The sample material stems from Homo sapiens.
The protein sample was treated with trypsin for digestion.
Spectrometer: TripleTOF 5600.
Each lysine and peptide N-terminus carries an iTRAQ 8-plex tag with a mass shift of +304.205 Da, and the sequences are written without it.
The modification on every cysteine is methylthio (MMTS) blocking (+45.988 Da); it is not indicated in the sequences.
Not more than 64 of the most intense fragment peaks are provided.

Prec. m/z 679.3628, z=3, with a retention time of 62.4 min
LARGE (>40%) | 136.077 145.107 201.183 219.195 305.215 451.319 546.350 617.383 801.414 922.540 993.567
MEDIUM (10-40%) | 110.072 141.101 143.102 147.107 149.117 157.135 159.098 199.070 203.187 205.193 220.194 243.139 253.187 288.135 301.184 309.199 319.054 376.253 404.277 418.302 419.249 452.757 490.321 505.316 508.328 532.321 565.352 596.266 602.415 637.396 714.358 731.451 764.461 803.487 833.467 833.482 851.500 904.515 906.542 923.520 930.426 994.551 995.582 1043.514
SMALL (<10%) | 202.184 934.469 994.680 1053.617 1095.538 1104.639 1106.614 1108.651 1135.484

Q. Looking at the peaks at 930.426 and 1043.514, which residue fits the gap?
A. The difference is 113.088, which corresponds to leucine or isoleucine (L/I), residue mass 113.084.

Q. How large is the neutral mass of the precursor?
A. 2035.067 Da, i.e. (m/z − 1.00728) × 3.

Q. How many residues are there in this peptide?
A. 13 residues in total.

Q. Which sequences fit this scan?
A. LQAFSAAIESCNK [very high]

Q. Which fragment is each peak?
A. whole tag at 305.22, b1 at 418.30, y1 at 451.32, b2 at 546.35, y2 at 565.35, b3 at 617.38, y3 at 714.36, b4 at 764.46, b5-H2O at 833.48, b5 at 851.50, b6-H2O at 904.52, b6 at 922.54, y5 at 930.43, b7 at 993.57, y6 at 1043.51

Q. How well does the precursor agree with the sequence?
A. That is an error of -1.3 ppm, since the calculated m/z is 679.3637.